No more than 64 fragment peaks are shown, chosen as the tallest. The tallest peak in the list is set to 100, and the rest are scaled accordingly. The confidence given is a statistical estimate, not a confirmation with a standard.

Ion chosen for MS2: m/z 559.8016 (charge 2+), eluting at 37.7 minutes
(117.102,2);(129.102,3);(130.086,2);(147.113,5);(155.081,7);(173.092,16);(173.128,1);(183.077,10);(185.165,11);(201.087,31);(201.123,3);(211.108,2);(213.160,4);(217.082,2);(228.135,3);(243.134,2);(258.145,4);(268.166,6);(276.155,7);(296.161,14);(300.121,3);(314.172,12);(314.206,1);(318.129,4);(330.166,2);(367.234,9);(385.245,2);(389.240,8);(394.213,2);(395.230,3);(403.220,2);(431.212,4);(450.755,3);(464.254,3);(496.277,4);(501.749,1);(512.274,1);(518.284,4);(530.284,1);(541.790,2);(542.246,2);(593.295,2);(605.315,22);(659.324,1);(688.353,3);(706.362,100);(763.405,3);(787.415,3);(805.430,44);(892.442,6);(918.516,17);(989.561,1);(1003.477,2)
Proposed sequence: Q[Deamidated]ALVTSELEK, high, 99%
Theoretical neutral mass: 1117.5867 Da | Error: +1.8 ppm | Intensity explained: 87% | Bond coverage: 9 of 9 | Taxon: Homo sapiens | Precursor neutral mass: 1117.589 Da | Order taken from the database: none
Peaks accounted for: y1 (147.11) | y2 (276.16) | y3 (389.24) | y4 (518.28) | y5 (605.32) | y6 (706.36) | y7 (805.43) | y7(2+) (403.22) | y8 (918.52) | y9 (989.56) | b2 (201.09) | b3 (314.17) | y1-H2O (129.10) | y1-NH3 (130.09) | y2-H2O (258.15) | y6-H2O (688.35) | y7-H2O (787.42) | y7-H2O(2+) (394.21) | y8-H2O(2+) (450.76) | b2-H2O (183.08) | b3-H2O (296.16) | b4-H2O (395.23) | b5-H2O (496.28) | a2 (173.09) | int(VT-CO) (173.13) | int(LV-CO) (185.17) | int(VT) (201.12) | int(LV) (213.16) | int(SE) (217.08) | int(EL) (243.13) | int(TSE-H2O) (300.12) | int(LVT) (314.21) | int(TSE) (318.13) | int(SEL) (330.17) | int(ALVT) (385.25) | int(TSEL) (431.21)

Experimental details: Organism(s): Homo sapiens. Fragment ions were generated by HCD.